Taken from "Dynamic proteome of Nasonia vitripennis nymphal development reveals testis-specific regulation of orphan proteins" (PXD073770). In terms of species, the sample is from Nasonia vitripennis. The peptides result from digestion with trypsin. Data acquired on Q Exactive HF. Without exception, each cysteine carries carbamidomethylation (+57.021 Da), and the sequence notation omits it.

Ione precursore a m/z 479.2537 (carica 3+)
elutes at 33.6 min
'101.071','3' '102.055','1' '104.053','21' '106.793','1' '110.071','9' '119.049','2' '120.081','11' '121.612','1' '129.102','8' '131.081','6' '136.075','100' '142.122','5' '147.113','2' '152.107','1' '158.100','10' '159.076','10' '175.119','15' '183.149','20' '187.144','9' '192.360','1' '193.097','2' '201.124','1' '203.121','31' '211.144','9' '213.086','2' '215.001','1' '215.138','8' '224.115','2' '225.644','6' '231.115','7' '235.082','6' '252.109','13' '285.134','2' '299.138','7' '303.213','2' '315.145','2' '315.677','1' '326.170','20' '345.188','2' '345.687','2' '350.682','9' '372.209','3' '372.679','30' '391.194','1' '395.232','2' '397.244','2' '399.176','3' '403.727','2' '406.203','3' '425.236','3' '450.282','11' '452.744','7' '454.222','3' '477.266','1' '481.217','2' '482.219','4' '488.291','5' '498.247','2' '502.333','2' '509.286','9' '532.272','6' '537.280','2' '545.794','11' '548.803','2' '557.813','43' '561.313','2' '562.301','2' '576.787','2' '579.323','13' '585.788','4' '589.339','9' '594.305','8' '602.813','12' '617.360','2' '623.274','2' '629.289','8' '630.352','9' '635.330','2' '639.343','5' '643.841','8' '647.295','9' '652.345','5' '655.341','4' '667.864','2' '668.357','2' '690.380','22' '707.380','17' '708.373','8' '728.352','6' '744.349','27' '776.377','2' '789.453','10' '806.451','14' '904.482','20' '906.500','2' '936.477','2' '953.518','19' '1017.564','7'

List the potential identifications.
TGYPLDVTTGQRK
Estimated confidence: good, 90%
Lower-ranked matches: none found

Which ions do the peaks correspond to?
147.113 -> y1+ +K; 303.213 -> y2+ +R; 488.291 -> y4+ +GQ; 589.339 -> y5+ +T; 690.380 -> y6+ +T; 789.453 -> y7+ +V; 395.232 -> y7++; 904.482 -> y8+ +D; 452.744 -> y8++; 1017.564 -> y9+ +L; 509.286 -> y9++; 557.813 -> y10++ +P; 372.209 -> y10+++; 639.343 -> y11++ +Y; 159.076 -> b2+ +TG; 532.272 -> b5+ +YPL; 647.295 -> b6+ +D; 129.102 -> y1-H2O+; 548.803 -> y10-H2O++; 629.289 -> b6-H2O+; 728.352 -> b7-H2O+; 131.081 -> a2+; 326.170 -> internal PLD; 425.236 -> internal PLDV; 101.071 -> imm. Q; 136.075 -> imm. Y